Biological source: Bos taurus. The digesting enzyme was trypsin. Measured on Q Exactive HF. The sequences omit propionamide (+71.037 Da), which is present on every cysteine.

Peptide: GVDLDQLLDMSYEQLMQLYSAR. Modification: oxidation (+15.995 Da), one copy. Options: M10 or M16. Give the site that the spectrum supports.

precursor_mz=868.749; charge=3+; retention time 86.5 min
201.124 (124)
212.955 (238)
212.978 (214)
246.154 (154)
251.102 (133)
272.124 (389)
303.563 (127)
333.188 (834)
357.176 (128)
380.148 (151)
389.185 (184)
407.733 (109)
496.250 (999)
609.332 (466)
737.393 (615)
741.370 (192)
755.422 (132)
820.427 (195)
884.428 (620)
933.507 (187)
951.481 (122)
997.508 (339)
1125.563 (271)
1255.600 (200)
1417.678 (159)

ion(s): y7+ at 884.428, y8+ at 997.508 and y9+ at 1125.563 | fits: M16 | does not fit: M10. It sits on M16: GVDLDQLLDMSYEQLM[Oxidation]QLYSAR.

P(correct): 0.99
Ions assigned: 246.154 is y2+ | 251.102 is int SY | 272.124 is b3+ | 333.188 is y3+ | 357.176 is int LDQ | 389.185 is int QLM[Oxidation] | 496.250 is y4+ | 609.332 is y5+ | 737.393 is y6+ | 741.370 is b7+ | 820.427 is y7-CH4SO+ | 884.428 is y7+ | 933.507 is y8-CH4SO+ | 951.481 is b9-H2O+ | 997.508 is y8+ | 1125.563 is y9+ | 1417.678 is y11+